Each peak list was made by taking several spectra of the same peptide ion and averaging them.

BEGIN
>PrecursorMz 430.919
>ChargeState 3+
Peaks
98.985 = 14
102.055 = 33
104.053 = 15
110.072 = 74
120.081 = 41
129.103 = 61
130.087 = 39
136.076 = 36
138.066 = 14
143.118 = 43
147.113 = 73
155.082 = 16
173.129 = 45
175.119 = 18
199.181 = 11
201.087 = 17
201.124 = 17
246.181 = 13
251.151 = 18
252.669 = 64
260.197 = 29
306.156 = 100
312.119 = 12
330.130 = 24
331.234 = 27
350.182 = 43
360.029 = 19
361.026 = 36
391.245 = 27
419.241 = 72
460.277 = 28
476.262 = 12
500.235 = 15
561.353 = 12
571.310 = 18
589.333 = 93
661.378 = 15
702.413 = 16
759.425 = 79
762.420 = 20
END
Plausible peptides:
#1 PAHLIGIEEALK: very high, 99%
Mods: none
Formula: C59H99N15O17
Intensity explained: 54%
Species: Escherichia coli
Explained peaks: 102.055 immonium E | 110.072 immonium H | 129.103 y1-H2O | 130.087 y1-NH3 | 147.113 y1 | 201.087 internal EA | 251.151 internal HL | 260.197 y2 | 306.156 b3 | 312.119 internal EEA-H2O | 330.130 internal EEA | 331.234 y3 | 391.245 a4 | 419.241 b4 | 460.277 y4 | 571.310 y5-H2O | 759.425 y7

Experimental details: organism=Escherichia coli. Peptides were fragmented with HCD.